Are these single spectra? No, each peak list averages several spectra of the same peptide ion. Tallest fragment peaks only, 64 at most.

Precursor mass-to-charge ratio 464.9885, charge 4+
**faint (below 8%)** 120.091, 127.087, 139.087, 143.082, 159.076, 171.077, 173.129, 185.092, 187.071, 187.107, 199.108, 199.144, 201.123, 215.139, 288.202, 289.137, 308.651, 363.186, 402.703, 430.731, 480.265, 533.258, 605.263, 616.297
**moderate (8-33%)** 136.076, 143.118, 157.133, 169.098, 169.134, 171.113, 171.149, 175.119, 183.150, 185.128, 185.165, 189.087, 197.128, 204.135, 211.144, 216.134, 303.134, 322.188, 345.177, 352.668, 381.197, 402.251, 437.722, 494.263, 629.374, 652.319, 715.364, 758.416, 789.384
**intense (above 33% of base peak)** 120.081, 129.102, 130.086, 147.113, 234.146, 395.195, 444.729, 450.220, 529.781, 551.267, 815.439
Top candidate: LAHAMGAHVVAFTTSESK
P(correct): 99%
Monoisotopic mass: 1855.9251 Da
Bonds covered: 12 of 17
Residues the ladder does not order: L1-A2, A4-A7, F12-T13
Identified fragments:
y(1)	147.113
y(2)	234.146
y(3)	363.186
y(4)	450.220
y(5)	551.267
b(2)	185.128
b(3)	322.188
b(7)	652.319
b(8)	789.384
b(8) 2+	395.195
b(9) 2+	444.729
b(10) 2+	494.263
b(11) 2+	529.781
y(1)-H2O	129.102
y(1)-NH3	130.086
y(2)-H2O	216.134
y(3)-H2O	345.177
y(5)-H2O	533.258
a(2)	157.133
internal-VA-CO	143.118
internal-TS-H2O	171.077
internal-VA	171.113
internal-VV-CO	171.149
internal-TS	189.087
internal-VV	199.144
Imm-F	120.081

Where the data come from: Sampled organism(s): Escherichia coli. Precursor fragmentation: HCD.